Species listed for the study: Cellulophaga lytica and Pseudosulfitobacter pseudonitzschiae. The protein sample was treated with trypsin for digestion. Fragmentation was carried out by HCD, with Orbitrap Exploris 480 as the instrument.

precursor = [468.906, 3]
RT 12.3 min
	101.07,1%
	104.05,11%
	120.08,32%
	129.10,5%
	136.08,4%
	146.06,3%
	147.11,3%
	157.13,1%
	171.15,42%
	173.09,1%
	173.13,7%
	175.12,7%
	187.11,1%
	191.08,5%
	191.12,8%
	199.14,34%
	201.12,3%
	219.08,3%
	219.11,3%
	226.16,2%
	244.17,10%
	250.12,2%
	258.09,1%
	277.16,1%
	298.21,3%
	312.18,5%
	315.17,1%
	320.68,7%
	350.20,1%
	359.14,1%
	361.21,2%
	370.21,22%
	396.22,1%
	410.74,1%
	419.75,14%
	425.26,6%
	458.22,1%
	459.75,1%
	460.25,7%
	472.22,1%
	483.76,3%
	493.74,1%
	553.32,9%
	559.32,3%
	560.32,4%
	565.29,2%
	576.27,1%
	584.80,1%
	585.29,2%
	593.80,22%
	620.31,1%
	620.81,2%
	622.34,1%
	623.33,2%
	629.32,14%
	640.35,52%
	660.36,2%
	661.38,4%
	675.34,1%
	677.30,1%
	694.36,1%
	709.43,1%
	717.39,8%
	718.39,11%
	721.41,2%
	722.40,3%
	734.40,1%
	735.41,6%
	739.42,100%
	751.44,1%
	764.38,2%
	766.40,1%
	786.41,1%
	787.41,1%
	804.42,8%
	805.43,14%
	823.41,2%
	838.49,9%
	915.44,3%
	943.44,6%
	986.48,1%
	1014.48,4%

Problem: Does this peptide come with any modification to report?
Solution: No modification to report.

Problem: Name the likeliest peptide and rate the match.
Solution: {"FAGYTVDRNHPK": 0.99}

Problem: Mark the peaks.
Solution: 120.08 (imm. F), 129.10 (y1-H2O), 136.08 (imm. Y), 147.11 (y1), 191.12 (y3(2+)), 219.11 (b2), 226.16 (y2-H2O), 244.17 (y2), 483.76 (y8(2+)), 565.29 (y9(2+)), 584.80 (y10-H2O(2+)), 585.29 (y10-NH3(2+)), 593.80 (y10(2+)), 620.31 (y11-H2O(2+)), 620.81 (y11-NH3(2+)), 629.32 (y11(2+)), 766.40 (y6)
Likely co-fragmented peptide: VVVSQLHR, 2+, precursor 469.28. Ions: 175.12 (y1), 199.14 (b2), 298.21 (b3), 312.18 (y2), 425.26 (y3), 553.32 (y4), 640.35 (y5), 739.42 (y6), 838.49 (y7)